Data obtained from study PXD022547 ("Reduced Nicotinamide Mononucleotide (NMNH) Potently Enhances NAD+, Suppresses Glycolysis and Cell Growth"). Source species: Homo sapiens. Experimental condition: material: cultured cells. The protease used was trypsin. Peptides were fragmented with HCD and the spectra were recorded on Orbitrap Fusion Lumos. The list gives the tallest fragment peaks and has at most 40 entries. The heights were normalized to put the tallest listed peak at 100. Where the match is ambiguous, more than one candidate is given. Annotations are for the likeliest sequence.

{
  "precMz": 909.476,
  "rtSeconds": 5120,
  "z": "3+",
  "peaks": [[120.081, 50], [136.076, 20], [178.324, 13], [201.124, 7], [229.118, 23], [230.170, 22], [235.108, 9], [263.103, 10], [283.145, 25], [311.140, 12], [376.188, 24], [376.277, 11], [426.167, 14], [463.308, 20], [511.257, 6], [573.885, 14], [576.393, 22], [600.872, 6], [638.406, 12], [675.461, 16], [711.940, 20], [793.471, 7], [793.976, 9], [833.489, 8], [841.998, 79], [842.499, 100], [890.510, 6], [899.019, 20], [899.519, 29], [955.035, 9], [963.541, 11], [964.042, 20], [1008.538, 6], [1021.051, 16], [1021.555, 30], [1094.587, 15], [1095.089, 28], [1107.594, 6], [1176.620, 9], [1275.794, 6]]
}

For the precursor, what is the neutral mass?
By the relation M = (m/z − 1.00728) × 3, M is 2725.406 Da.

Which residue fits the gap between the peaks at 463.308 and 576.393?
For a gap of 113.085, the match is leucine or isoleucine (L/I), with residue mass 113.084.

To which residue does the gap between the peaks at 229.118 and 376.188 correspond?
They sit 147.070 apart, and that matches phenylalanine (F) (residue mass 147.068).

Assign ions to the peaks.
  376.28 y1 +K(+229.16)
  463.31 y2 +S
  576.39 y3 +L
  675.46 y4 +V
  573.89 y6++ +NK(+229.16)
  1275.79 y7 +E
  638.41 y7++
  711.94 y8++ +F
  793.47 y9++ +Y
  842.00 y10++ +P
  899.02 y11++ +N
  963.54 y12++ +E
  1021.05 y13++ +D
  1094.59 y14++ +F
  229.12 b2 +ID
  376.19 b3 +F
  833.49 y10-NH3++
  890.51 y11-NH3++
  955.04 y12-NH3++
  201.12 a2
  235.11 int(DF-CO)
  263.10 int(DF)
  283.15 int(FY-CO)
  311.14 int(FY)
  426.17 int(DFY)
  1008.54 int(PYFENK(+229.16))
  120.08 imm(F)
  136.08 imm(Y)
  230.17 intact tag
  793.98 y9++ isotope
  842.50 y10++ isotope
  899.52 y11++ isotope
  964.04 y12++ isotope
  1021.56 y13++ isotope
  1095.09 y14++ isotope

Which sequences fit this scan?
IDFYFDENPYFENK(+229.16)VLSK(+229.16)
Match probability: 99%

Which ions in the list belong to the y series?
y1, y2, y3, y4, y6, y7, y8, y9, y10, y11, y12, y13 and y14.

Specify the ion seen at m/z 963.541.
Peak m/z 963.541 -> y12++: the last 12 residues (ENPYFENKVLSK), charge 2+.

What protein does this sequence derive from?
Protein SET (SET, Q01105), residues 137 to 154.